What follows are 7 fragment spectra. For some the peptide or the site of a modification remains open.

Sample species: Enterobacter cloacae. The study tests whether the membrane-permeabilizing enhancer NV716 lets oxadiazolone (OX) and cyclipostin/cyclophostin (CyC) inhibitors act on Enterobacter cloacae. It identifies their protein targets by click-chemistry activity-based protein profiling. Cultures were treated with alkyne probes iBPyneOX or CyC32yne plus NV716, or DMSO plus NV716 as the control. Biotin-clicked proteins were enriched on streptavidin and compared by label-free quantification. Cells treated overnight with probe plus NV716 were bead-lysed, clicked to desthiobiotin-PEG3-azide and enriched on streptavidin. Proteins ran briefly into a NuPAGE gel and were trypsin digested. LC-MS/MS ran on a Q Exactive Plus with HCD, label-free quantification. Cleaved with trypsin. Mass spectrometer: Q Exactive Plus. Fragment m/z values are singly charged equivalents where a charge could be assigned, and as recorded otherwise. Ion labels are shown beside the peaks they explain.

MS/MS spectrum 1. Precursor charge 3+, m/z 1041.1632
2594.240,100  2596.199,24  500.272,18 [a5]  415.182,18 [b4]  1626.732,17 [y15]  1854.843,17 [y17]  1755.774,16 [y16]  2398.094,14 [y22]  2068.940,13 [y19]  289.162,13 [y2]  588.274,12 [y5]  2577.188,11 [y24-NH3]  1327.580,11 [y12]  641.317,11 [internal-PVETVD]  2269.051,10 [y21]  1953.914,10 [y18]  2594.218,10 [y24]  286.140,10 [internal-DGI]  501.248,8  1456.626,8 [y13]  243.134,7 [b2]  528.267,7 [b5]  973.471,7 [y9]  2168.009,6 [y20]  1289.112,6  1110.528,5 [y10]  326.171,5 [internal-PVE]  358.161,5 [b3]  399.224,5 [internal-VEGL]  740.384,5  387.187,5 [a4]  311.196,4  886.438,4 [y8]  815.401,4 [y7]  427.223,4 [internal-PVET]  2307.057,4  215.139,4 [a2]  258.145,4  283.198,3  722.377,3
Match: LEDGIPVETVDVVEGLEGC(+57.02)HSANISPDNR - confident, 99%

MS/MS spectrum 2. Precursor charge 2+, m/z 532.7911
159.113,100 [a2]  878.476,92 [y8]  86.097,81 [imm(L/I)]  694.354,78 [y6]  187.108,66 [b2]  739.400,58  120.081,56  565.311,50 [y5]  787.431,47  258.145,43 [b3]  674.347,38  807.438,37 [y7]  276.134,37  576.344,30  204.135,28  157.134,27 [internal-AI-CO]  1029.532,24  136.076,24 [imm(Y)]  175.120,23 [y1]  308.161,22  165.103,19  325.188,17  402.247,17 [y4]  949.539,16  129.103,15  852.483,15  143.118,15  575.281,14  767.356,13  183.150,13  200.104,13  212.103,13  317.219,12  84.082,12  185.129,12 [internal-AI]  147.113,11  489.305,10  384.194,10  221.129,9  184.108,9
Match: SVAIEYGAVR - confident, 99%

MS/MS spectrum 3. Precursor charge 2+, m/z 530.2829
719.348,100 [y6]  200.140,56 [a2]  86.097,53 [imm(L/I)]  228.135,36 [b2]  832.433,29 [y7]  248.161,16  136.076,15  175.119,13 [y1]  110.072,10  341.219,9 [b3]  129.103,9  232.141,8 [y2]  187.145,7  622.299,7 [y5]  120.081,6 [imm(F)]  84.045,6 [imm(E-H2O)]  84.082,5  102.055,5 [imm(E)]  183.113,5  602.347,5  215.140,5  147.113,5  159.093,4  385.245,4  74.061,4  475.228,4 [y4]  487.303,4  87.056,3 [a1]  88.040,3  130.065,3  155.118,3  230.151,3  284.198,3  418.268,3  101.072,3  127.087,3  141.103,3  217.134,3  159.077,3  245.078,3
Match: NILPFNEGR - confident, 99%

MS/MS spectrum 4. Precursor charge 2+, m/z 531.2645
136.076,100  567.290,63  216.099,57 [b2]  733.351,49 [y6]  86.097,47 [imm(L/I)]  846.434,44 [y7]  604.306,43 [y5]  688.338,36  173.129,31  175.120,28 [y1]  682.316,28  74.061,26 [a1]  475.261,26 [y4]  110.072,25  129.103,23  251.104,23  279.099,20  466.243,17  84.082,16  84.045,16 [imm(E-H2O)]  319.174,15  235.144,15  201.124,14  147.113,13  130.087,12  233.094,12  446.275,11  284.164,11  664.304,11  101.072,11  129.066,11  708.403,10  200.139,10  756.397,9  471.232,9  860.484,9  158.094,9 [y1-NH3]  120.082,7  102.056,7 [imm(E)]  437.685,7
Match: TNLEESVNR - confident, 99%

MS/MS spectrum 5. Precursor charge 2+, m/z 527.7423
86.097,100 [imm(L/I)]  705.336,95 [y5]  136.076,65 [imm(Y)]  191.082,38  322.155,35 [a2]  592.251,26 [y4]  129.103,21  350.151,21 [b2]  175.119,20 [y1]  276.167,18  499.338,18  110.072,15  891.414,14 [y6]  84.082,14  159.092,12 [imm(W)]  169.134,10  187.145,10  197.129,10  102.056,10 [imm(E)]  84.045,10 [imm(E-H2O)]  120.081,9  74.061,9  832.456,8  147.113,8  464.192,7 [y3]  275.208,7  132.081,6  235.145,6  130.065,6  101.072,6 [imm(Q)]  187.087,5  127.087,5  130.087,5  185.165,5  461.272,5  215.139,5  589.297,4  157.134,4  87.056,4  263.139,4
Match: YWLQC(+57.02)ER - confident, 99%

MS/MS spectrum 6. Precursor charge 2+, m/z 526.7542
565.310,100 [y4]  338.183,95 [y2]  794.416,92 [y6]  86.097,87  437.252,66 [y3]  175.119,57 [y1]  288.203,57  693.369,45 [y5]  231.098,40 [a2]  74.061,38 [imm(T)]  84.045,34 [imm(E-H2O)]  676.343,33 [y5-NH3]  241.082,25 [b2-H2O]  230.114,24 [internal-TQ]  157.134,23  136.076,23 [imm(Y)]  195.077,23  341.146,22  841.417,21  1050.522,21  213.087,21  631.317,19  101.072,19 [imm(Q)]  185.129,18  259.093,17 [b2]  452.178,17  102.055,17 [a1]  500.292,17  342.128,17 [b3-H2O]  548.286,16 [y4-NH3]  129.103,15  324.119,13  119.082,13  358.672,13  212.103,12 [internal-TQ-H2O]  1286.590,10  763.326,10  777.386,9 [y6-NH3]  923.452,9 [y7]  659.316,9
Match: EETQQVYR - confident, 99%

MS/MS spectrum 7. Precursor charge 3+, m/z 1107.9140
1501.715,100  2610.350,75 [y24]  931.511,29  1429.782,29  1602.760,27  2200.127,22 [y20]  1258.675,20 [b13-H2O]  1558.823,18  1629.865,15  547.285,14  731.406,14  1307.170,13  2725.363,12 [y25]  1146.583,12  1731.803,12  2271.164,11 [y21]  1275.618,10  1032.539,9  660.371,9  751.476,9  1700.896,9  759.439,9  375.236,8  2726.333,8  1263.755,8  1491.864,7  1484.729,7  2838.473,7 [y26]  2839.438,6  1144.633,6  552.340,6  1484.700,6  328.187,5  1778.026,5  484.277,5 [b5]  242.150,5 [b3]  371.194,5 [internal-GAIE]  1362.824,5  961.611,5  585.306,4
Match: IGAIELDPELAPGEYRPLTEEEIASVGLPSR - tentative, 55%